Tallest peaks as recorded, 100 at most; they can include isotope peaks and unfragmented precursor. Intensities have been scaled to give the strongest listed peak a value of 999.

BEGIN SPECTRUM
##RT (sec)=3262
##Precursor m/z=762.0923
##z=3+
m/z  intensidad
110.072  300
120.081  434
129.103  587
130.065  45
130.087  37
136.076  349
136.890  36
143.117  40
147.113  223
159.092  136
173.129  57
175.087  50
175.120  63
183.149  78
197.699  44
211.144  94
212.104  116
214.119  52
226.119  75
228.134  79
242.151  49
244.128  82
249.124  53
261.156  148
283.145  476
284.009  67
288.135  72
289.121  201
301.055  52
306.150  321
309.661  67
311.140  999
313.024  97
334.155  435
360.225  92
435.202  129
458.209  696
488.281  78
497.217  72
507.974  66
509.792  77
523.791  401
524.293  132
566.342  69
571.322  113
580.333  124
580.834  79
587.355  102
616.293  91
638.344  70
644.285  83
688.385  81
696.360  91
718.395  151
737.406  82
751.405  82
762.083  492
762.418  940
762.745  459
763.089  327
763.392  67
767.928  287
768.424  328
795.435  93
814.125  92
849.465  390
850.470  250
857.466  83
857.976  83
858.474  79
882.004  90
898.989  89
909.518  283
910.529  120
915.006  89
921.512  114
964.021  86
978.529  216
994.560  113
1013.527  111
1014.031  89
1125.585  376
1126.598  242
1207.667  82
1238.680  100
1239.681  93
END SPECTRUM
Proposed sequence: KLQSNPLQHLFEVYVQVNK - very high
Molecular formula: C105H166N28O29
Monoisotopic mass: 2283.2376 Da
Share of listed intensity explained: 50%
Protein match: Probable arginine--tRNA ligase, mitochondrial (RARS2, Q5T160)
Protein positions: 193-211
Neutral mass: 2283.255 Da
Matched peaks:
  110.072 H immonium
  120.081 F immonium
  129.103 y(1)-H2O
  130.087 y(1)-NH3
  136.076 Y immonium
  147.113 y(1)
  244.128 y(2)-NH3
  261.156 y(2)
  360.225 y(3)
  488.281 y(4)
  523.791 b(9)++
  524.293 b(9)++ isotope
  571.322 b(5)
  580.333 b(10)++
  580.834 b(10)++ isotope
  587.355 y(5)
  718.395 b(12)++
  762.083 precursor+++
  762.418 precursor+++ isotope
  767.928 b(13)++
  768.424 b(13)++ isotope
  849.465 b(14)++
  857.466 y(14)++
  898.989 b(15)++
  909.518 b(8)
  910.529 b(8) isotope
  978.529 y(8)
  1013.527 y(17)-NH3++
  1014.031 y(17)-NH3++ isotope
  1125.585 y(9)
  1126.598 y(9) isotope
  1238.680 y(10)
  1239.681 y(10) isotope

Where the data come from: The sample was prepared from Homo sapiens. Fragmentation: HCD.